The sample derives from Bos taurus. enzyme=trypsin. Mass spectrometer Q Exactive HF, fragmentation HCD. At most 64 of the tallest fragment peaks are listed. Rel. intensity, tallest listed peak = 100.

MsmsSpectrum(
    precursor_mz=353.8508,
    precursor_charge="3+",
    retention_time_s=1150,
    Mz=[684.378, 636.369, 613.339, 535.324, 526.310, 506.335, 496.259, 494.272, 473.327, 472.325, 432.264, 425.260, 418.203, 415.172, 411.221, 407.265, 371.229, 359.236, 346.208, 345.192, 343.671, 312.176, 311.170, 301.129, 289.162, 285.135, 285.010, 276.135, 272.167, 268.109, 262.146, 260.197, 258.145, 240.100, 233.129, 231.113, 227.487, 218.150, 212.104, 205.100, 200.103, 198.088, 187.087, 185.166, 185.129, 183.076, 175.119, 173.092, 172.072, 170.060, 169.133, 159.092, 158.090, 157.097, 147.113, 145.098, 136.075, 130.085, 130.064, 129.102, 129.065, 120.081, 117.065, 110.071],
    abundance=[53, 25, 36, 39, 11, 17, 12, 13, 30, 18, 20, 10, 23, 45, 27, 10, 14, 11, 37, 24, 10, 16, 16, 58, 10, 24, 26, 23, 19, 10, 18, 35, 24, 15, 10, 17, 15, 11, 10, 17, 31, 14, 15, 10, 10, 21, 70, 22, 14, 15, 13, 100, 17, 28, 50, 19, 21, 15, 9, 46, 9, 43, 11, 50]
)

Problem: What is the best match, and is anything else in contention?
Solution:
1. YHNLWAQK - 90%

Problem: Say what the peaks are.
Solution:
- 159.09: imm W
- 301.13: b(2)
- 110.07: imm H
- 147.11: y(1)
- 129.10: y(1)-H2O
- 415.17: b(3)
- 346.21: y(3)
- 258.15: y(2)-NH3
- 136.08: imm Y
- 130.09: y(1)-NH3

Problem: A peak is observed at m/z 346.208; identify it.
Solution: The peak at m/z 346.208 comes from y(3), that is, the last 3 residues (AQK), charge 1+.